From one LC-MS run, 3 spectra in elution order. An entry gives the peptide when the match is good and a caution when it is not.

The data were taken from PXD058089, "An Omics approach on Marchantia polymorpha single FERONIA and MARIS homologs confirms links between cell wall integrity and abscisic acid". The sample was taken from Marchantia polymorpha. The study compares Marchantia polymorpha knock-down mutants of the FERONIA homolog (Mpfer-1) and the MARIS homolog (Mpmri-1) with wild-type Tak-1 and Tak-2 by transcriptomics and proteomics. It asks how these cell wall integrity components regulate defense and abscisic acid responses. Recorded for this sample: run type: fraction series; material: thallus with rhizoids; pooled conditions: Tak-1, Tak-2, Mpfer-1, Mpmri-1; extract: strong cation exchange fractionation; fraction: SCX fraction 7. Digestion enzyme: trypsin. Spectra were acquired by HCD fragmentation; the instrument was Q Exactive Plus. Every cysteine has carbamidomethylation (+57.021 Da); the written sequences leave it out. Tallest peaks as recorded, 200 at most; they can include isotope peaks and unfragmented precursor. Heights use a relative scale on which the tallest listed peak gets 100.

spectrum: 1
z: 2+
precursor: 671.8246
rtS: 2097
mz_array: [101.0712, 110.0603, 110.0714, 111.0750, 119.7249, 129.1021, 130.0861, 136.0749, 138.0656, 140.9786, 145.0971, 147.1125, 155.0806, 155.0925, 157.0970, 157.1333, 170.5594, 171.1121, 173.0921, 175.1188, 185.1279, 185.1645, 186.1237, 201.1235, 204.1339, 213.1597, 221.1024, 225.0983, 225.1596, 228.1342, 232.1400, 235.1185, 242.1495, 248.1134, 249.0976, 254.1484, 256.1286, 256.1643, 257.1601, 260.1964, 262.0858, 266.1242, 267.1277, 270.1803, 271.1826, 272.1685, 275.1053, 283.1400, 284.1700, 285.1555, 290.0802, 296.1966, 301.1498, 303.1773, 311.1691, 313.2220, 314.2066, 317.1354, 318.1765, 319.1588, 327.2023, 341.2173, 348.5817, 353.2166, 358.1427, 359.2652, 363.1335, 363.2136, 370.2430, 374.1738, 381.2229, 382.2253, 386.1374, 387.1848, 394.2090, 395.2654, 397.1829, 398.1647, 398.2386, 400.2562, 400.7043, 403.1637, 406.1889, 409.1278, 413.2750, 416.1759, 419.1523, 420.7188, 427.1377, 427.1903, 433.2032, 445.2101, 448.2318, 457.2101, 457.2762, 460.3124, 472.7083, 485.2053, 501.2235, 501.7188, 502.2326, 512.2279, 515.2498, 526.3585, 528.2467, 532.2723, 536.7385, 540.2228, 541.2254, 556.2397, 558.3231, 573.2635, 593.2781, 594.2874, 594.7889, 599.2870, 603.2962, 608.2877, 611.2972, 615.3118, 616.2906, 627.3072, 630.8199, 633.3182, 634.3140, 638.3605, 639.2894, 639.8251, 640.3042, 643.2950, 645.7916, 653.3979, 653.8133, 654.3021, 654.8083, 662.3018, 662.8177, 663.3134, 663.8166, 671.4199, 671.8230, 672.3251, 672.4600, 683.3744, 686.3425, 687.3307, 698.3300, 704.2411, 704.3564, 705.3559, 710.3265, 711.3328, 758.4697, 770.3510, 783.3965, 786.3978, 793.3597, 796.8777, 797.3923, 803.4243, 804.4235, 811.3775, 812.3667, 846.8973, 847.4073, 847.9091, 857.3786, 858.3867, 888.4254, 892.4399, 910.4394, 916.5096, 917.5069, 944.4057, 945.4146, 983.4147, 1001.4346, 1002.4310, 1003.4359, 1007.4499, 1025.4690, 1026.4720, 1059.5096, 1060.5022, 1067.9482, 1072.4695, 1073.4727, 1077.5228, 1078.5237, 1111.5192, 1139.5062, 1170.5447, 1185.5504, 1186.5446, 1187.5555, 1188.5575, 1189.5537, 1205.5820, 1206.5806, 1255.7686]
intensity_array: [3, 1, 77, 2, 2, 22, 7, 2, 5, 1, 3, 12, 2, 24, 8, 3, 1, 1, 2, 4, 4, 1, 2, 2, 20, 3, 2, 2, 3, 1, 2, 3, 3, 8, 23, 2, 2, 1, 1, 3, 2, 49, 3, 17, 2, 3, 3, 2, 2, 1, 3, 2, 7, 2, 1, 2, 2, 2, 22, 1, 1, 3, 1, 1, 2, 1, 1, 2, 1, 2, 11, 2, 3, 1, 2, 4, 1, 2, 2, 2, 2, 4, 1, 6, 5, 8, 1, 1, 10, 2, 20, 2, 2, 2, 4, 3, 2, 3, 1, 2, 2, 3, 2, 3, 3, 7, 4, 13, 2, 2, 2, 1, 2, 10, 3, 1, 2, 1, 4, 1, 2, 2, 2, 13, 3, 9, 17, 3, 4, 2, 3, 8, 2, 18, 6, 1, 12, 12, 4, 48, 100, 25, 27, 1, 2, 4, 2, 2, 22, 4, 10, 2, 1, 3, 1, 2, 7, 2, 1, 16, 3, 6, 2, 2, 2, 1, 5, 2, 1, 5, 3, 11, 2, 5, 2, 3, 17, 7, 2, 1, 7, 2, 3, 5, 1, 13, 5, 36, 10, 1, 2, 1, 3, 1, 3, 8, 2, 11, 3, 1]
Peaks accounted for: -
Plausible peptides: no peptide assigned

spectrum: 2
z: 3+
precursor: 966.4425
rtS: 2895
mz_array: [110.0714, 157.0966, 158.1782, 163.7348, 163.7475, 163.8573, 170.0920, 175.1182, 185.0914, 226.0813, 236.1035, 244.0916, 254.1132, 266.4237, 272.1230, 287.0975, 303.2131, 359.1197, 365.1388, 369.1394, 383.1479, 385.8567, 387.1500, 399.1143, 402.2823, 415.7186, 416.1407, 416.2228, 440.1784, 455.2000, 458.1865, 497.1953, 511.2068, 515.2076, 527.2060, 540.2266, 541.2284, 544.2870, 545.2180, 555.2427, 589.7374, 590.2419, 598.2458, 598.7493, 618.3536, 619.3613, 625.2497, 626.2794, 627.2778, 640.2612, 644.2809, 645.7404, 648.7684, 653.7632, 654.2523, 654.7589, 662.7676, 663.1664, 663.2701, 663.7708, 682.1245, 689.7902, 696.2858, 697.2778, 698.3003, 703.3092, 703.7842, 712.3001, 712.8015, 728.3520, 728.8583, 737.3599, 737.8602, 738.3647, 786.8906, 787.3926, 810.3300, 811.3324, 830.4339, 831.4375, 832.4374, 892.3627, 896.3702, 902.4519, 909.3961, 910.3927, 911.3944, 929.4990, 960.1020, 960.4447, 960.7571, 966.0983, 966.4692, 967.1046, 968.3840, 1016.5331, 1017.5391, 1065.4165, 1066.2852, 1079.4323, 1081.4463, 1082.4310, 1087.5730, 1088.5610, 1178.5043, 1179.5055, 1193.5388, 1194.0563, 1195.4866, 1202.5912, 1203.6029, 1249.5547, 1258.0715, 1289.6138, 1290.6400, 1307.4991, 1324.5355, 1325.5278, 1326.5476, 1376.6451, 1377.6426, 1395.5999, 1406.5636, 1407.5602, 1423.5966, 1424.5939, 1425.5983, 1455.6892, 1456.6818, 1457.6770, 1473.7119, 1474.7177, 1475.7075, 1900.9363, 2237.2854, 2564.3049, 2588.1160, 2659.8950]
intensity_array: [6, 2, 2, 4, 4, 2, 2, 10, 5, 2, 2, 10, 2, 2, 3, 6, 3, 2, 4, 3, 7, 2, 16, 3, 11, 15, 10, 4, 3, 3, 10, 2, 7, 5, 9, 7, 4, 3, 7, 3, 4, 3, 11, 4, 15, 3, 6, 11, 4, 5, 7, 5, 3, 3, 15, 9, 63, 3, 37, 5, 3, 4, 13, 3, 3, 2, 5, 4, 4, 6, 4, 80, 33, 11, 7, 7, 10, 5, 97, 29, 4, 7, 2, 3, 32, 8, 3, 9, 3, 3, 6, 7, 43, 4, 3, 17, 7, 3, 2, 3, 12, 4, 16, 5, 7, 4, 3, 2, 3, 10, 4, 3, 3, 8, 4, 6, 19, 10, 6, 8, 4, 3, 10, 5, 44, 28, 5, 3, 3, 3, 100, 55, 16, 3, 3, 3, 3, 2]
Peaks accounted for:
H immonium	110.07
internal VG	157.10
y1	175.12
internal PS	185.09
internal NE-H2O	226.08
internal NE	244.09
internal VGD	272.12
internal GDN	287.10
y2	303.21
internal DNE	359.12
b3-H2O	365.14
b3	383.15
internal PSSD	387.15
y3	402.28
y7++	415.72
internal GDNE	416.14
y7++ M+1	416.22
b8++	455.20
internal DNEV	458.19
b4	511.21
y10++	544.29
internal PSSDAS	545.22
b11-NH3++	589.74
b11-NH3++ M+1	590.24
b11++	598.25
b11++ M+1	598.75
y5	618.35
y5 M+1	619.36
b5	625.25
b12-H2O++	653.76
b12-NH3++	654.25
b12-NH3++ M+1	654.76
b12++	662.77
b12++ M+1	663.27
b12++ M+2	663.77
b6	696.29
b13-NH3++	703.78
b13++	712.30
b13++ M+1	712.80
y14-H2O++	728.35
y14-H2O++ M+1	728.86
y14++	737.36
y14++ M+1	737.86
y14++ M+2	738.36
y15++	786.89
y15++ M+1	787.39
b7	810.33
b7 M+1	811.33
y7	830.43
y7 M+1	831.44
y7 M+2	832.44
b8-NH3	892.36
b17-H2O++	896.37
b8	909.40
b8 M+1	910.39
b8 M+2	911.39
y8	929.50
parent-H2O+++	960.10
parent-H2O+++ M+1	960.44
y9	1016.53
y9 M+1	1017.54
b10	1081.45
y10	1087.57
b11	1195.49
y11	1202.59
y11 M+1	1203.60
y12	1289.61
b12-NH3	1307.50
b12	1324.54
b12 M+1	1325.53
y13	1376.65
y13 M+1	1377.64
a13	1395.60
b13-NH3	1406.56
b13-NH3 M+1	1407.56
b13	1423.60
b13 M+1	1424.59
b13 M+2	1425.60
y14-H2O	1455.69
y14-H2O M+1	1456.68
y14-H2O M+2	1457.68
y14	1473.71
y14 M+1	1474.72
Plausible peptides:
  NMHQNANVGDNEVPSSDASVPDTDVKR isolated at M+1 (confidence 99%)
Formula: C116H186N38O47S | Monoisotopic mass: 2895.3053 Da | Protein: RCC1-like domain-containing protein (MARPO_0023s0125, A0A2R6XCI8)

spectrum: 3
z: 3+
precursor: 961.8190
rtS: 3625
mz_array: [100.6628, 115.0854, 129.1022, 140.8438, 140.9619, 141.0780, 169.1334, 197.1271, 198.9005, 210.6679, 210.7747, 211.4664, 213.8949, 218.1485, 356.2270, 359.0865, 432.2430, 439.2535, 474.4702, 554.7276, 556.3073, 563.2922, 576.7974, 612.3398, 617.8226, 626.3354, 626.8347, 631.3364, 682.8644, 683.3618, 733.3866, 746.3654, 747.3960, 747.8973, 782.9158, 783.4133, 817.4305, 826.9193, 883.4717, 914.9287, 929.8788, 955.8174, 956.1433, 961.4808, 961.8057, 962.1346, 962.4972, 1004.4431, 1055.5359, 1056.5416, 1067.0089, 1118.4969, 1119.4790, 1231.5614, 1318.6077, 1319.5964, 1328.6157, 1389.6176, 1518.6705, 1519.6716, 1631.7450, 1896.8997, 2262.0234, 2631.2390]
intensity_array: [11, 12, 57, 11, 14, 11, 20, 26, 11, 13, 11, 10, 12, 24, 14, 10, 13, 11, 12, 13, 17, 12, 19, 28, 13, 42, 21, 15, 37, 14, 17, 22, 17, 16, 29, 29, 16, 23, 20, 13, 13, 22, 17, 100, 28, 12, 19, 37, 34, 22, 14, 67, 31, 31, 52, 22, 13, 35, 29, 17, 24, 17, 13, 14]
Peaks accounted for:
y1-H2O	129.10
internal PV-CO	169.13
internal PV	197.13
y2	218.15
b3	356.23
y4	432.24
internal PVLE	439.25
b5	556.31
b10++	576.80
b11-NH3++	617.82
b11++	626.34
b11++ M+1	626.83
y6	631.34
b12++	682.86
b12++ M+1	683.36
y7	746.37
b13++	747.40
b13++ M+1	747.90
b14++	782.92
b14++ M+1	783.41
b15-H2O++	817.43
parent-NH3+++	955.82
parent-NH3+++ M+1	956.14
parent+++	961.48
y9	1004.44
b9	1055.54
b9 M+1	1056.54
y10	1118.50
y11	1231.56
y12	1318.61
y13	1389.62
y14	1518.67
y14 M+1	1519.67
y15	1631.75
Plausible peptides:
  KVQAEKDQQPVLEASLNEEDAQDVAK isolated at M+1 (confidence 99%)
Formula: C121H200N34O47 | Monoisotopic mass: 2881.4305 Da | Protein: RCK N-terminal domain-containing protein (MARPO_0055s0072, A0A2R6WVD4)